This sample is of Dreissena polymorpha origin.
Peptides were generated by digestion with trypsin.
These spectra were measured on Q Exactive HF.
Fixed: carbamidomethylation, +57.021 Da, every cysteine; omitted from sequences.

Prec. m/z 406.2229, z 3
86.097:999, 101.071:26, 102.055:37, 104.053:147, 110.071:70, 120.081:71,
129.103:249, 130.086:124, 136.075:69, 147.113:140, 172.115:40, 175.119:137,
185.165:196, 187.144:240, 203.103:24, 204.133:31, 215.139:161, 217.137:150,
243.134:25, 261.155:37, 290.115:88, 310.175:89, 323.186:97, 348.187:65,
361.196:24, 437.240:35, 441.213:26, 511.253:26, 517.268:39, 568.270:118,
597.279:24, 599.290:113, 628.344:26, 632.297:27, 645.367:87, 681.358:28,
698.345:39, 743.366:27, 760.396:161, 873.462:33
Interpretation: LETLDVRENK
Estimated probability: 99%
Close rivals: none in contention
Elemental formula: C51H89N15O19; Calculated monoisotopic mass: 1215.6459 Da; Precursor mass error: +0.8 ppm; Cleavages seen: 6 of 9; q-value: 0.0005; Protein's organism: Dreissena polymorpha; Residues whose order the peaks leave open: L1-E2, V6-E8
Fragment ions:
- L/I immonium, 86.097
- E immonium, 102.055
- y1-H2O, 129.103
- y1-NH3, 130.086
- y1, 147.113
- a2, 215.139
- b2, 243.134
- y2, 261.155
- y5++, 323.186
- y7++, 437.240
- y5-NH3, 628.344
- y5, 645.367
- y6-NH3, 743.366
- y6, 760.396